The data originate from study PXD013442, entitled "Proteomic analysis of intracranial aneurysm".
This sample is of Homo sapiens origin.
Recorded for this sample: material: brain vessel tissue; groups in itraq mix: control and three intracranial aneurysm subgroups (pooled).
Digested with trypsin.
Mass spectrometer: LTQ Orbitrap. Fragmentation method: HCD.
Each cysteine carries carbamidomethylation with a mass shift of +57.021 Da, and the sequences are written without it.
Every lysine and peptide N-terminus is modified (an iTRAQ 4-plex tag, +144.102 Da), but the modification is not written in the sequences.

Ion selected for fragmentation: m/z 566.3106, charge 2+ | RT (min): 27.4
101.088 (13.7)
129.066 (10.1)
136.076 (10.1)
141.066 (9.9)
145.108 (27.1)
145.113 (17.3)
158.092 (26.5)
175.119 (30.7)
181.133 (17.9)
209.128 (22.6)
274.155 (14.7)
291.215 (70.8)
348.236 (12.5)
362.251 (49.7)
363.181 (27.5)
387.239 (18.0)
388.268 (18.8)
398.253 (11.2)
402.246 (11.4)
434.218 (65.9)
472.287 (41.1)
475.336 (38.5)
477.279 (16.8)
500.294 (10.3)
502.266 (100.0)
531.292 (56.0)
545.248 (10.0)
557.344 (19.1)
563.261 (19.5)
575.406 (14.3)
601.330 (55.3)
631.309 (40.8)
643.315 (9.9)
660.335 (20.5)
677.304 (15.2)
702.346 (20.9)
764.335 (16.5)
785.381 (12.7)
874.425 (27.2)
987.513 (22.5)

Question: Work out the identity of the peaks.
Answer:
145.108 → cleaved tag
158.092 → y1-17
175.119 → y1
388.268 → a3
398.253 → b3-18
472.287 → y4
531.292 → b4
601.330 → y5
660.335 → b5
874.425 → y8

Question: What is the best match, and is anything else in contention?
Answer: LGTDEISPR (prob. 99%)

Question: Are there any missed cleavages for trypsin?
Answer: Missed cleavages: none.

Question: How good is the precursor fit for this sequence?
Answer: Since the calculated m/z is 566.3099, the error works out to +1.2 ppm.

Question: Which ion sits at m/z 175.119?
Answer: That peak, m/z 175.119, is y1: the last residue (R), charge 1+.

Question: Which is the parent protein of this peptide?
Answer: Unconventional myosin-Ic (MYO1C, O00159), residues 901 to 909.